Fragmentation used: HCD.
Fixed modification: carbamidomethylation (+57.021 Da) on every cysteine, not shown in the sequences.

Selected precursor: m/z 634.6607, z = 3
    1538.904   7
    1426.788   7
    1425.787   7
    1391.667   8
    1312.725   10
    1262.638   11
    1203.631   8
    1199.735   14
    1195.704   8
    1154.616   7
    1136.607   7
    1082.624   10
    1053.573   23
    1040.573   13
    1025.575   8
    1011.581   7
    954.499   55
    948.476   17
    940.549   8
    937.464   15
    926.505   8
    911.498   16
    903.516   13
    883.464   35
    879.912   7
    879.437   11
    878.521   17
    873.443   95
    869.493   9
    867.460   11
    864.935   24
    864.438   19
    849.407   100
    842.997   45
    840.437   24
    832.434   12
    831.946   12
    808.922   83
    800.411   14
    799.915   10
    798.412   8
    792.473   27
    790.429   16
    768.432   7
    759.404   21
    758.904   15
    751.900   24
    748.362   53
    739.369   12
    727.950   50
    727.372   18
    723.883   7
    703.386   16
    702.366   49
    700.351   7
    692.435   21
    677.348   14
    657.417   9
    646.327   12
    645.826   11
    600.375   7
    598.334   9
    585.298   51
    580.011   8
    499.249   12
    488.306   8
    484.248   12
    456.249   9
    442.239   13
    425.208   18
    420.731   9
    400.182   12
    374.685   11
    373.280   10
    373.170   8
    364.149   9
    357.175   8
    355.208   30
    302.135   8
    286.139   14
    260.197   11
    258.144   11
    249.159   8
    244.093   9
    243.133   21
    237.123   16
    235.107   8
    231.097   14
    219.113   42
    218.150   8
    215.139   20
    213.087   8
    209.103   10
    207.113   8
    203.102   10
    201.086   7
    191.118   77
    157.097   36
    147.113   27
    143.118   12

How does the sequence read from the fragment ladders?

Charge 3+ and m/z 634.6607 put the neutral mass of the precursor at 1900.960 Da.

Stepping through the y ions from the C-terminus, beginning from water plus a proton (19.018):
y1 147.113: +128.095 = K
y2 218.150: +71.037 = A
y3 355.208: +137.058 = H
y4 484.248: +129.040 = E
y5 585.298: +101.050 = T
y6 748.362: +163.064 = Y
y7 849.407: +101.045 = T
y8 948.476: +99.069 = V
From the last y ion to the intact peptide (MH+): 953.49 = an unassigned stretch

With a proton (1.007) as the starting point, the b ladder from the N-terminus reads:
b? 157.097: +156.090 = possibly R, or G + V (order not shown)
b? 286.139: +129.042 = E
b? 400.182: +114.043 = N
b? 499.249: +99.067 = V
b? 768.432: +269.183 = possibly L/I + R (order not shown)
b? 883.464: +115.032 = D
b? 954.499: +71.035 = A
b? 1053.573: +99.074 = V
b? 1154.616: +101.043 = T

These steps get as far as {156.090}ENV{269.183}DAVTYTEHAK, leaving the gaps open.

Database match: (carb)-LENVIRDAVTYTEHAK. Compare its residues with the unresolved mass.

Gap 156.090 -> (carb)-L (156.090)
Gap 269.183 -> IR (269.185)
Total: 1900.964 Da calculated, 1900.960 Da from the precursor.

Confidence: 99%
Annotation:
mz,ion
147.113,y1
157.097,b1
203.102,TE-CO internal
209.103,HA internal
213.087,TE-H2O internal
218.150,y2
231.097,TE internal
244.093,EN internal
258.144,a2
286.139,b2
355.208,y3
374.685,y6²⁺
400.182,b3
425.208,y7²⁺
442.239,b7²⁺
484.248,y4
499.249,b4
585.298,y5
645.826,y11²⁺
646.327,y11²⁺ M+1
702.366,y12²⁺
748.362,y6
751.900,y13²⁺
768.432,b6
799.915,y14-H2O²⁺
800.411,y14-NH3²⁺
808.922,y14²⁺
849.407,y7
864.438,y15-H2O²⁺
864.935,y15-NH3²⁺
873.443,y15²⁺
883.464,b7
926.505,a8
937.464,b8-NH3
948.476,y8
954.499,b8
1025.575,a9
1053.573,b9
1136.607,b10-H2O
1154.616,b10